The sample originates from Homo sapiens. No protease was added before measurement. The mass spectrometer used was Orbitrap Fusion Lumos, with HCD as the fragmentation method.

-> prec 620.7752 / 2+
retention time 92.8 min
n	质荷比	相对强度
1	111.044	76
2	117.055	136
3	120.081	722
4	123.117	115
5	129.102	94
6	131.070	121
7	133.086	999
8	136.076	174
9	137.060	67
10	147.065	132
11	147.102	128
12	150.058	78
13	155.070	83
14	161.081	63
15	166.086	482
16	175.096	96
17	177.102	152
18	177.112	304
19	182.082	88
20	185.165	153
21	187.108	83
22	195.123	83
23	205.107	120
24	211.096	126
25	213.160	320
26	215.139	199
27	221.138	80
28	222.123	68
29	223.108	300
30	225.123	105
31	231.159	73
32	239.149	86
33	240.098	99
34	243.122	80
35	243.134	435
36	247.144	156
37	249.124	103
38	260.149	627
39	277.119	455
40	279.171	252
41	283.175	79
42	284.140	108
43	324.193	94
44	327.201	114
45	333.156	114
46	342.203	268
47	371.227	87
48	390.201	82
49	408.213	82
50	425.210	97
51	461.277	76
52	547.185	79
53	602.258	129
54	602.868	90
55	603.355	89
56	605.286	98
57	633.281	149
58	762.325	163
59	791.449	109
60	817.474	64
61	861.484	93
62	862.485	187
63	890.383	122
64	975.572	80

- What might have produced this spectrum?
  {"YPWWEQQGF": 0.99}

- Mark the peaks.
  120.081: imm F, 136.076: imm Y, 166.086: y1, 223.108: y2, 333.156: y3-H2O, 605.286: a4, 633.281: b4, 762.325: b5, 890.383: b6

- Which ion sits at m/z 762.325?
  m/z 762.325 = b5; the first 5 residues (YPWWE), charge 1+.

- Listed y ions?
  y1 and y2.

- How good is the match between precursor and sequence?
  The error is +0.8 ppm, given a calculated m/z of 620.7747.